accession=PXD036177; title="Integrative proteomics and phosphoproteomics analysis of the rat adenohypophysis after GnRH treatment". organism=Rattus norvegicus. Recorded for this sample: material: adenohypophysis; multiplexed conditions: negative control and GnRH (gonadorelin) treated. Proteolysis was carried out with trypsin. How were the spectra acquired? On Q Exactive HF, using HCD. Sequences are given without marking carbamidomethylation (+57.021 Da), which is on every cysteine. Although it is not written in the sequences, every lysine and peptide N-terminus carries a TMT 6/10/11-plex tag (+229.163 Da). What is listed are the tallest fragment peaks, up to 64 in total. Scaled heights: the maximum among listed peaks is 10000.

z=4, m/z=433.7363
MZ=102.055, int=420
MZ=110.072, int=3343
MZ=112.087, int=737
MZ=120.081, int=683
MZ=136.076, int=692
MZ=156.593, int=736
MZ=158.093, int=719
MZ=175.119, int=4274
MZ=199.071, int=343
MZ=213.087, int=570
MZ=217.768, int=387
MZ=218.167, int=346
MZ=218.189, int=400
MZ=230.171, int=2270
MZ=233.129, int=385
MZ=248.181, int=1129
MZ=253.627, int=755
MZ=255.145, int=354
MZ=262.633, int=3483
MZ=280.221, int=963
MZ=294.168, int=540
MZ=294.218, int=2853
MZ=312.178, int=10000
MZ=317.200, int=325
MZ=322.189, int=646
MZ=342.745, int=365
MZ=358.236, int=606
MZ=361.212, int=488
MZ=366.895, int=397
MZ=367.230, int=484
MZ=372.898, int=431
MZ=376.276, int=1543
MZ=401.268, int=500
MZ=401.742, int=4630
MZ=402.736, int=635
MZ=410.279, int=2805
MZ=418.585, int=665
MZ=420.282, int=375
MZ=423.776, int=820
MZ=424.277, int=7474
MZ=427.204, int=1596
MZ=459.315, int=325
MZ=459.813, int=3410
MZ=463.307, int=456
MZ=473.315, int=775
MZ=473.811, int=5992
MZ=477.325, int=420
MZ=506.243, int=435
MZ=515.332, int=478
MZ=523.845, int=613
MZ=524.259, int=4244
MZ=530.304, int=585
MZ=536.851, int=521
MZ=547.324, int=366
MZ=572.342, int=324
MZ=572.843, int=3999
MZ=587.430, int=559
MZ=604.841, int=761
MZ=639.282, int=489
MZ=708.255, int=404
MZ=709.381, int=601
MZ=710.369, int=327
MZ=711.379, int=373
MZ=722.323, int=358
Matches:
1. KPYVM(ox)DPDHR - 99%
Formula: C71[13C]8H124N18[15N]2O21S
Theoretical neutral mass: 1730.9180 Da
Mass error: -1.1 ppm
Intensity explained: 61%
Bond coverage: 9 of 9
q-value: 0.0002
Peak assignments:
| m/z | ion |
|---|---|
| 312.178 | y2 |
| 424.277 | b3++ |
| 473.811 | b4++ |
| 175.119 | y1 |
| 524.259 | y4 |
| 262.633 | y4++ |
| 110.072 | Imm-H |
| 294.218 | b1++ |
| 230.171 | intact tag |
| 427.204 | y3 |
| 604.841 | b6++ |
| 253.627 | y4-H2O++ |
| 112.087 | Imm-R-NH3 |
| 156.593 | y2++ |
| 158.093 | y1-NH3 |
| 136.076 | Imm-Y |
| 213.087 | internal DP |
| 587.430 | b1 |
| 294.168 | y2-H2O |
| 639.282 | y5 |
| 506.243 | y4-H2O |
| 547.324 | b5++ |
| 342.745 | b2++ |
| 722.323 | y6-CH4SO |